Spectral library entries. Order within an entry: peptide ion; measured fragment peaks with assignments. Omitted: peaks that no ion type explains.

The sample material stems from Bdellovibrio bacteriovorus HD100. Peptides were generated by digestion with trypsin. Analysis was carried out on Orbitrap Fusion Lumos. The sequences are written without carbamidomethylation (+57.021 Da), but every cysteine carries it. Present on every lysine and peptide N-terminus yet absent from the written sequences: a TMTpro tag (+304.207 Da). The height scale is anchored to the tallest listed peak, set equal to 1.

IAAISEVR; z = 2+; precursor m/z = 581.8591
```text
[257.161]=0.167 = y2-NH3
[274.187]=1.000 = y2
[305.214]=0.180 = tag ion
[390.303]=0.184 = a1
[418.298]=0.398 = b1
[473.235]=0.091 = y4-NH3
[489.336]=0.237 = b2
[490.262]=0.075 = y4
[560.372]=0.542 = b3
[572.853]=0.137 = parent-H2O²⁺
[603.345]=0.070 = y5
[673.456]=0.344 = b4
[674.385]=0.112 = y6
[742.476]=0.104 = b5-H2O
[745.420]=0.437 = y7
[760.488]=0.263 = b5
[861.536]=0.095 = a6
[871.519]=0.166 = b6-H2O
[889.531]=0.464 = b6
```
Match confidence: 99%

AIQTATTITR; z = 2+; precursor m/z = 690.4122
```text
[259.140]=0.254 = y2-NH3
[276.166]=0.112 = y2
[305.214]=0.228 = tag ion
[348.256]=0.306 = a1
[372.223]=0.086 = y3-NH3
[376.251]=1.000 = b1
[389.251]=0.102 = y3
[461.340]=0.079 = a2
[489.335]=0.591 = b2
[490.299]=0.150 = y4
[591.347]=0.145 = y5
[617.393]=0.441 = b3
[662.382]=0.175 = y6
[681.407]=0.457 = parent-H2O²⁺
[681.901]=0.215 = parent-NH3²⁺
[700.431]=0.078 = b4-H2O
[718.442]=0.277 = b4
[763.429]=0.339 = y7
[789.480]=0.336 = b5
[872.515]=0.116 = b6-H2O
[874.461]=0.147 = y8-NH3
[890.524]=0.245 = b6
[891.486]=0.607 = y8
[973.563]=0.354 = b7-H2O
[991.573]=0.213 = b7
[1004.571]=0.807 = y9
[1086.642]=0.134 = b8-H2O
```
Match confidence: 99%

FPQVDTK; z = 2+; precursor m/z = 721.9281
```text
[226.118]=0.049 = int(PQ)
[305.214]=0.240 = tag ion
[325.187]=0.030 = int(PQV)
[424.287]=0.385 = a1
[440.213]=0.079 = int(PQVD)
[451.319]=0.225 = y1
[452.282]=1.000 = b1
[496.289]=0.043 = y6²⁺
[552.367]=0.369 = y2
[649.401]=0.029 = a3
[667.393]=0.258 = y3
[677.394]=0.132 = b3
[712.922]=0.029 = parent-H2O²⁺
[748.463]=0.053 = a4
[766.463]=0.177 = y4
[776.462]=0.078 = b4
[877.488]=0.040 = y5-NH3
[891.489]=0.142 = b5
[894.521]=0.041 = y5
[991.572]=0.929 = y6
```
Match confidence: 99%

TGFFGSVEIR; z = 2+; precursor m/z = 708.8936
```text
[271.176]=0.121 = y2-NH3
[288.202]=1.000 = y2
[305.213]=0.557 = tag ion
[406.262]=0.184 = b1
[610.352]=0.283 = b3
[660.365]=0.193 = y6
[699.886]=0.177 = parent-H2O²⁺
[757.418]=0.161 = b4
[807.432]=0.196 = y7
[814.439]=0.119 = b5
[883.464]=0.152 = b6-H2O
[901.473]=0.302 = b6
[1011.518]=0.270 = y9
[1129.583]=0.402 = b8
```
Match confidence: 99%